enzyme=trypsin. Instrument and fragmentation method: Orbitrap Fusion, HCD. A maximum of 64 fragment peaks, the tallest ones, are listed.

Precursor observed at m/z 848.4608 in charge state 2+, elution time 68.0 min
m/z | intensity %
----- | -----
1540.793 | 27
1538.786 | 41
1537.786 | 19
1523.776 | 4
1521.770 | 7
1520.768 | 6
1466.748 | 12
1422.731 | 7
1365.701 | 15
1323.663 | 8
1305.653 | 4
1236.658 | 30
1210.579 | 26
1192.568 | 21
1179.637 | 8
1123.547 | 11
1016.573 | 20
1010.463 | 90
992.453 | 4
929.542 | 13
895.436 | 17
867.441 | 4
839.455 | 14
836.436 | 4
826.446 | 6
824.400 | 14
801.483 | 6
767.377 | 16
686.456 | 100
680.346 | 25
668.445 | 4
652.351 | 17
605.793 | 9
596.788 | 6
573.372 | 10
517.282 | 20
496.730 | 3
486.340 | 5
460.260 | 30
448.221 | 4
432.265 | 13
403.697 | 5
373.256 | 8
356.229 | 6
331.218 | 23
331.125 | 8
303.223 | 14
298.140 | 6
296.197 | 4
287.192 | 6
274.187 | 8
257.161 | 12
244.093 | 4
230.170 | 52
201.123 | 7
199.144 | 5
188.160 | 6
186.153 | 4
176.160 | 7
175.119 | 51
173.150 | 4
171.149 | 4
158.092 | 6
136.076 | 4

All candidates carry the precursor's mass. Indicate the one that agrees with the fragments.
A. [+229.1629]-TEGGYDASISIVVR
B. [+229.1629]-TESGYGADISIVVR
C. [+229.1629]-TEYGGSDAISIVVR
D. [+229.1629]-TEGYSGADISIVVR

D fits best. b and y ions with a match: 18 for A, 21 for B, 19 for C and 24 for D.

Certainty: 0.99
Peak annotations: 686.456: y6, 1010.463: b8, 230.170: whole tag, 175.119: y1, 460.260: b2, 1236.658: y12, 1210.579: b10, 680.346: b4, 331.218: b1, 1192.568: b10-H2O, 517.282: b3, 1016.573: y10, 895.436: b7, 652.351: a4, 767.377: b5, 1365.701: y13, 824.400: b6, 303.223: a1, 839.455: precursor-H2O(2+), 432.265: a2, 929.542: y9, 257.161: y2-NH3, 1123.547: b9, 573.372: y5, 373.256: y3, 1323.663: b11, 331.125: int(SGAD), 1179.637: y11, 274.187: y2, 1422.731: b12, 201.123: int(IS), 801.483: y7, 356.229: y3-NH3, 158.092: y1-NH3, 486.340: y4, 199.144: int(VV), 1305.653: b11-H2O, 867.441: a7, 668.445: y6-H2O, 136.076: imm(Y), 992.453: b8-H2O, 171.149: int(VV-CO), 244.093: int(GAD)